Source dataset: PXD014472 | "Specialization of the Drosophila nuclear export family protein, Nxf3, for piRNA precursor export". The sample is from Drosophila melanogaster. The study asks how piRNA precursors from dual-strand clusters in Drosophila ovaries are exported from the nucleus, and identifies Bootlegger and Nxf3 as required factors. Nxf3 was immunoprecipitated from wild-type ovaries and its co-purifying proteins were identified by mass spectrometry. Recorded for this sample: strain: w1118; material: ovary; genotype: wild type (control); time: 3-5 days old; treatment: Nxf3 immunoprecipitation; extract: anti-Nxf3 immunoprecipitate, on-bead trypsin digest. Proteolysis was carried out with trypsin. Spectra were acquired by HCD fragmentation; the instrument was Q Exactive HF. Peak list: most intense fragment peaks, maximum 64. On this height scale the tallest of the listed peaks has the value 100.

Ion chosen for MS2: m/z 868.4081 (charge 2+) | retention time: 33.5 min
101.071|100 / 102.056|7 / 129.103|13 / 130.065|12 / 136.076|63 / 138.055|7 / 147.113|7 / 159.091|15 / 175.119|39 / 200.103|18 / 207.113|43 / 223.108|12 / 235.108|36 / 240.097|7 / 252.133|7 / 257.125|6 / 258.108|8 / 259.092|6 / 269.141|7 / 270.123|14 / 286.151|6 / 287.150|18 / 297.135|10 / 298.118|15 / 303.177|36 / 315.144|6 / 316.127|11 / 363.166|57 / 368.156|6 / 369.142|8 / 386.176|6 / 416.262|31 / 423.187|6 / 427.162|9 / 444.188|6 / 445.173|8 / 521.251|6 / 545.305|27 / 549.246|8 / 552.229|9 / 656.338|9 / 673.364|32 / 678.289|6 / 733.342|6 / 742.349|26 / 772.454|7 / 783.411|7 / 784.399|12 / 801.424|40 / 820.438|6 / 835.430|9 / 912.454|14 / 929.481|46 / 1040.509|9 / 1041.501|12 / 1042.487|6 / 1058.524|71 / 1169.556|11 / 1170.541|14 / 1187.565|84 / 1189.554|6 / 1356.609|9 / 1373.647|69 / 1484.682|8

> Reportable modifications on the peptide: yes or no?
No.

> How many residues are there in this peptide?
13 residues in total.

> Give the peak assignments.
- 175.119: y1
- 303.177: y2
- 416.262: y3
- 545.305: y4
- 673.364: y5
- 801.424: y6
- 929.481: y7
- 1058.524: y8
- 1187.565: y9
- 1373.647: y10
- 235.108: b2
- 363.166: b3
- 549.246: b4
- 678.289: b5
- 286.151: y2-NH3
- 656.338: y5-NH3
- 783.411: y6-H2O
- 784.399: y6-NH3
- 912.454: y7-NH3
- 1040.509: y8-H2O
- 1041.501: y8-NH3
- 521.251: y8-NH3++
- 1169.556: y9-H2O
- 1170.541: y9-NH3
- 1356.609: y10-NH3
- 1484.682: y11-NH3
- 742.349: y11-H2O++
- 207.113: a2
- 200.103: internal AQ
- 240.097: internal EQ-H2O
- 257.125: internal QQ
- 258.108: internal EQ
- 259.092: internal EE
- 287.150: internal QW-CO
- 298.118: internal WE-H2O
- 315.144: internal QW
- 316.127: internal WE
- 427.162: internal WEE-H2O
- 444.188: internal QWE
- 445.173: internal WEE
- 101.071: Imm-Q
- 102.056: Imm-E
- 136.076: Imm-Y
- 159.091: Imm-W

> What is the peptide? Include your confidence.
YAQWEEQQQEIQR
Probability: 0.99